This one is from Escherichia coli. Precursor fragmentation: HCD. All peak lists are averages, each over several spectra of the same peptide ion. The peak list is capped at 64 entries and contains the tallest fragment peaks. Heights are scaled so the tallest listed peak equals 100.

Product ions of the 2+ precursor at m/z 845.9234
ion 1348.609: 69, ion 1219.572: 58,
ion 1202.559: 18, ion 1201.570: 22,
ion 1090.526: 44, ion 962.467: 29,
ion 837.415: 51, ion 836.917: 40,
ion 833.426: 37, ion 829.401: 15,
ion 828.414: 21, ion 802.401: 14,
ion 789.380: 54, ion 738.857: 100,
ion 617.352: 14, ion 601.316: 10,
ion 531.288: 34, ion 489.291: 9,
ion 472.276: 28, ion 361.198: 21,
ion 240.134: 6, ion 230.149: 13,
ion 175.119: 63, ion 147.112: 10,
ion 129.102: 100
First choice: LTKEEQESEQKWR, confident, 99%
Formula: C72H115N21O26
Explained intensity: 75%
Species: Escherichia coli
Order taken from the database: S8-E9
Fragment matches:
y(1)	175.119
int TK	230.149
y(2)	361.198
b(4)	472.276
y(3)	489.291
b(5)	601.316
y(4)	617.352
y(11) 2+	738.857
y(12) 2+	789.380
y(6)	833.426
prec-H2O 2+	836.917
prec-NH3 2+	837.415
y(7)	962.467
y(8)	1090.526
b(10)	1202.559
y(9)	1219.572
y(10)	1348.609